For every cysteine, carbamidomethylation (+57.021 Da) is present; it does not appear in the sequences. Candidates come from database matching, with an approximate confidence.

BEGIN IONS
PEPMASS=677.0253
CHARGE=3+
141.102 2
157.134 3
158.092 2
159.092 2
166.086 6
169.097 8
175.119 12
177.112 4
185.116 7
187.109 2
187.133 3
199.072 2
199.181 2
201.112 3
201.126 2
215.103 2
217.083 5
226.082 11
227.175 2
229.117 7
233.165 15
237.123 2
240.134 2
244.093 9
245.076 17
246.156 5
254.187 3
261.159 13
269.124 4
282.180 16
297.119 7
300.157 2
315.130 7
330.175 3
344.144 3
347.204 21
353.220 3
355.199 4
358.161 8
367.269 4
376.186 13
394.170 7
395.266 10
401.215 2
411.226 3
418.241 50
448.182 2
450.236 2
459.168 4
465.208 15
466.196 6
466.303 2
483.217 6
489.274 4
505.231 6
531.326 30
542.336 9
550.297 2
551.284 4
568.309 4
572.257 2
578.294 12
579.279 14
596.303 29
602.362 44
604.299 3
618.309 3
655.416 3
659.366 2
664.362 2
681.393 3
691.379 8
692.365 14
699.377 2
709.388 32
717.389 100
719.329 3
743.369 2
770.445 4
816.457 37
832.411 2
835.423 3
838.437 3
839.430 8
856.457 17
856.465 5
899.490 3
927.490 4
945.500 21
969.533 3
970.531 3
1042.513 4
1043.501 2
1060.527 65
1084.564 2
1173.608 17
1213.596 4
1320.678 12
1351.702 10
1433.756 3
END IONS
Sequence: ENAPAIIFIDEVDAIATAR
Confidence in the match: 0.99
Cleavages seen: 16 of 18 | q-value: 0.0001 | Precursor neutral mass: 2028.054 Da | Order taken from the database: E1-N2, P4-A5
Fragment matches:
internal AP-CO 141.102
y1-NH3 158.092
internal AP 169.097
y1 175.119
internal VD-CO 187.109
internal II-CO 199.181
y4-NH3++ 201.112
internal VD 215.103
internal DE-CO 217.083
b2-H2O 226.082
internal II 227.175
internal ID 229.117
internal IF-CO 233.165
internal APA 240.134
b2 244.093
internal DE 245.076
y2 246.156
internal IF 261.159
internal PAI 282.180
b3-H2O 297.119
internal DAI 300.157
b3 315.130
y3-NH3 330.175
internal DEV 344.144
y3 347.204
internal APAI 353.220
internal IDE 358.161
internal FID 376.186
b4-H2O 394.170
internal PAII 395.266
y4-NH3 401.215
y4 418.241
b5-H2O 465.208
b5-NH3 466.196
b5 483.217
internal IFID 489.274
internal FIDE 505.231
y5 531.326
internal PAIIF 542.336
a6 568.309
b6-H2O 578.294
b6-NH3 579.279
b6 596.303
y6 602.362
internal PAIIFI 655.416
a7 681.393
b7-H2O 691.379
b7-NH3 692.365
y7-H2O 699.377
b7 709.388
y7 717.389
y8 816.457
b8-NH3 839.430
b8 856.457
y9-H2O 927.490
y9 945.500
b9 969.533
b9 iso1 970.531
y10-H2O 1042.513
y10-NH3 1043.501
y10 1060.527
b10 1084.564
y11 1173.608
y12 1320.678
y13 1433.756

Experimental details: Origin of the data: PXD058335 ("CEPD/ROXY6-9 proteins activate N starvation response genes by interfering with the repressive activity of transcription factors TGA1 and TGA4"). The sample originates from Arabidopsis thaliana. The sample: strain: Col-0; material: root; treatment: biotin 150 µM, 1 h; extract: streptavidin pull-down of biotinylated proteins. The digest was prepared with trypsin. Instrument: Q Exactive HF. Peaks come from MaxQuant's processed lists, in which most multiply charged fragments are given as 1+.